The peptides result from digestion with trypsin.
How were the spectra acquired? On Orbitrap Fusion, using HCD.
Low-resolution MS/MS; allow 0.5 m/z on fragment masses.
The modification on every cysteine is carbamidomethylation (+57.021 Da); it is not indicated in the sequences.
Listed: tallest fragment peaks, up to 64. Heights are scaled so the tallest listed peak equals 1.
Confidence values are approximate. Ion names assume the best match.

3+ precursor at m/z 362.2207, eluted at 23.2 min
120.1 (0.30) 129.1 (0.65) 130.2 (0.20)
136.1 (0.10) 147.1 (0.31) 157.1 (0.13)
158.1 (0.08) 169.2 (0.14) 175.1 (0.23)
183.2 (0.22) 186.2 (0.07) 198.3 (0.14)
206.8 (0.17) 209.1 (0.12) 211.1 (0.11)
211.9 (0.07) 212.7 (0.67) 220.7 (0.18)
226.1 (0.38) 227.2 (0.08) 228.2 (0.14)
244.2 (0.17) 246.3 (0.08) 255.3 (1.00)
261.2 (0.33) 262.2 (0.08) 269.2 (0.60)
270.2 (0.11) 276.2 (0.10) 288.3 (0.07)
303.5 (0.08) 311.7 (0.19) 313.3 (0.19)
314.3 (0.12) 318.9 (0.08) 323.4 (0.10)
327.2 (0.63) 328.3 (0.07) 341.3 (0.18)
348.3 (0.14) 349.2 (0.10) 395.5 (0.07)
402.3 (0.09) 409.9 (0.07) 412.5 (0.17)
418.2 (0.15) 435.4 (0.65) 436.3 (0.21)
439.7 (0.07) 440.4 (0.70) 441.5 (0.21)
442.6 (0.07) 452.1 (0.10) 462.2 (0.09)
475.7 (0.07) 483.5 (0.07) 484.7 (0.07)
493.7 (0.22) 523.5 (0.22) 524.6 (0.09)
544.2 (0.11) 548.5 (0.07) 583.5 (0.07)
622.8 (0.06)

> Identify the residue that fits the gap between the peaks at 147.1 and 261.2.
The gap comes to 114.1. The residue that fits is asparagine (N), residue mass 114.0.

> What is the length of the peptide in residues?
Residue count: 10.

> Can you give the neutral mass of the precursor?
The calculation (m/z − 1.00728) × 3 returns 1083.640 Da.

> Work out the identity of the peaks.
147.1: y1
261.2: y2
348.3: y3
435.4: y4
548.5: y5
323.4: y6++
327.2: b3
440.4: b4
220.7: b4++
269.2: b5++
129.1: y1-H2O
418.2: y4-NH3
436.3: y4 isotope
441.5: b4 isotope

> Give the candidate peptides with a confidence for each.
VARLPISSNK - 99%

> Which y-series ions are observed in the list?
y1, y2, y3, y4, y5 and y6.

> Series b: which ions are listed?
b3, b4 and b5.

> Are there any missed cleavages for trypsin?
1, after R3.

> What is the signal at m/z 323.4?
Peak m/z 323.4 -> y6++: the last 6 residues (PISSNK), charge 2+.